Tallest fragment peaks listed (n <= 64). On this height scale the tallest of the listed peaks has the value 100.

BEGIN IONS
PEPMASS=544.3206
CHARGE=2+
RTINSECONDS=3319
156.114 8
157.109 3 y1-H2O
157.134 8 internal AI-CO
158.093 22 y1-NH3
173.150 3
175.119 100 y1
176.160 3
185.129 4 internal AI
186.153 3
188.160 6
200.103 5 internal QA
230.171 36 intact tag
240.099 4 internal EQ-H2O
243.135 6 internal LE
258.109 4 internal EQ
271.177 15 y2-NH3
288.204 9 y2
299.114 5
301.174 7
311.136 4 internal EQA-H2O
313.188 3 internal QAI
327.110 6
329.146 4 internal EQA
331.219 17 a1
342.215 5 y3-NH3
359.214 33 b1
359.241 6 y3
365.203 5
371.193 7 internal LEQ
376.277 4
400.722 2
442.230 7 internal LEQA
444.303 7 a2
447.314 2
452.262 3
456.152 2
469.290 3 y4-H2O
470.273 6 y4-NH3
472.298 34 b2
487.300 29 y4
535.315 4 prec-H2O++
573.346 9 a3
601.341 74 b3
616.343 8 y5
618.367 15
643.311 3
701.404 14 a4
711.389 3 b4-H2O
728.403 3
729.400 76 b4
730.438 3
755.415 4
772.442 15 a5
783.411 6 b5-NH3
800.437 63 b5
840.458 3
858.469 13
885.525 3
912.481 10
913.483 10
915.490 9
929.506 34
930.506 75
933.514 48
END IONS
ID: [TMT6plex]-ELEQAIR
Estimated confidence: 50%
Also possible: [TMT6plex]-ELEQALR (confidence 50%)

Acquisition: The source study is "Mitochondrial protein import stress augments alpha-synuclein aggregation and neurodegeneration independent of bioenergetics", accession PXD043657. Sample source (organism): Mus musculus. Recorded for this sample: material: spinal cord, Triton X-100 insoluble fraction; extract: 0.5% Triton X-100 insoluble fraction. Cleavage enzyme: trypsin. These spectra were measured on Orbitrap Fusion Lumos.